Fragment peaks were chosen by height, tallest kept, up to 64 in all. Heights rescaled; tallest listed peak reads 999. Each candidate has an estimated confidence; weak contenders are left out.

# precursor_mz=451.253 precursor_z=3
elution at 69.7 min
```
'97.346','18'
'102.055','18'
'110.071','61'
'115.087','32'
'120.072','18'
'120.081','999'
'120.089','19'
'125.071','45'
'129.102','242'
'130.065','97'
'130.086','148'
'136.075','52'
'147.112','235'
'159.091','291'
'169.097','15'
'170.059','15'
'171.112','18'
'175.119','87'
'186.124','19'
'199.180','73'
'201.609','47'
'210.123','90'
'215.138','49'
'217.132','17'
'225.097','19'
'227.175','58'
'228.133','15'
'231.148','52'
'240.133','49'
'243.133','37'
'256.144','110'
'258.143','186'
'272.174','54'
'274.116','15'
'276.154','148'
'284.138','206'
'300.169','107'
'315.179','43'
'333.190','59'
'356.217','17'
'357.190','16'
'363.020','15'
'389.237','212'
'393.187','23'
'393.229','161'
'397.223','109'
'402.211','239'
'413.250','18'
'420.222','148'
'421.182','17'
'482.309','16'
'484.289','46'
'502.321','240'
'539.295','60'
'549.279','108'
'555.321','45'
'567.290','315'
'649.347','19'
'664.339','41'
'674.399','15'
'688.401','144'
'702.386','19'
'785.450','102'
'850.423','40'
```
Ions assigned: 102.055 E immonium | 120.081 F immonium | 129.102 y1-H2O | 130.086 y1-NH3 | 147.112 y1 | 159.091 W immonium | 169.097 b2-NH3 | 186.124 b2 | 199.180 int. LL-CO | 201.609 b4-H2O++ | 215.138 int. LE-CO | 227.175 int. LL | 243.133 int. LE | 256.144 int. PW-CO | 258.143 y2-H2O | 272.174 int. WL-CO | 276.154 y2 | 284.138 int. PW | 300.169 int. WL | 315.179 b3-H2O | 333.190 b3 | 356.217 int. LLE | 389.237 y3 | 393.229 y6++ | 397.223 int. PWL | 402.211 b4-H2O | 413.250 int. WLL | 420.222 b4 | 502.321 y4 | 539.295 a5 | 549.279 b5-H2O | 567.290 b5 | 664.339 b6 | 688.401 y5 | 785.450 y6 | 850.423 b7
Plausible peptides:
- KGFSFPWLLEK | almost certain, 99%
Modified residues: none | Formula: C68H98N14O15 | Theoretical neutral mass: 1350.7336 Da | Explained intensity: 84% | Cleavages seen: 9 of 10 | Measured neutral mass: 1350.737 Da | Stretches of unproven order: K1-G2

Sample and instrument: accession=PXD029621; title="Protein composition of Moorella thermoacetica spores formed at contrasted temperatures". The biological source of the sample is Moorella thermoacetica ATCC 39073. Spores lysed by bead beating, proteins given a short SDS-PAGE migration and in-gel trypsin digestion; nanoLC C18 75-min gradient on a Q Exactive Plus, data-dependent HCD, label-free spectral counting. The protein sample was treated with trypsin for digestion. Peptides were fragmented with HCD and the spectra were recorded on Exactive Plus.